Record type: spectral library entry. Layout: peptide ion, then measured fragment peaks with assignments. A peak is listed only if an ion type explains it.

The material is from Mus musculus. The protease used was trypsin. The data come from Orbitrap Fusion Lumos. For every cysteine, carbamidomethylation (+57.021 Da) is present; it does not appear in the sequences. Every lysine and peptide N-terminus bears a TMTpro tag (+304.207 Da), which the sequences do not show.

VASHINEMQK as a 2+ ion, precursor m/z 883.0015
305.215	94	whole tag
404.288	80	b1
451.321	100	y1
475.320	88	b2
562.354	85	b3
579.378	51	y2
671.419	68	a4
699.411	70	b4
812.491	48	b5
839.475	86	y4
Certainty: 0.99

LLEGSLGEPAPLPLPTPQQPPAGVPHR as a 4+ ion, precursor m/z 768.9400
101.071	10	Q immonium
102.056	19	E immonium
110.072	28	H immonium
141.103	7	internal PA-CO
169.098	21	internal PA
171.114	10	internal LG
175.120	23	y1
183.150	40	internal PL-CO
187.072	12	internal EG
211.146	26	internal PL
226.121	19	internal PQ
266.153	7	internal PAP
305.214	13	whole tag
354.178	12	internal PQQ
379.238	12	internal PAPL
409.236	22	y3
415.739	29	y8^2
418.301	35	b1
531.387	25	b2
589.372	13	internal PAPLPL
592.324	12	y11^2
636.362	10	y6
660.427	23	b3
691.371	11	y13^2
717.447	16	b4
733.414	34	y7
786.477	48	b5-H2O
804.482	65	b5
830.468	100	y8
917.577	9	b6
974.594	15	b7
1103.637	29	b8
1183.632	23	y11
1381.739	48	y13
1591.886	16	y15
Certainty: 0.99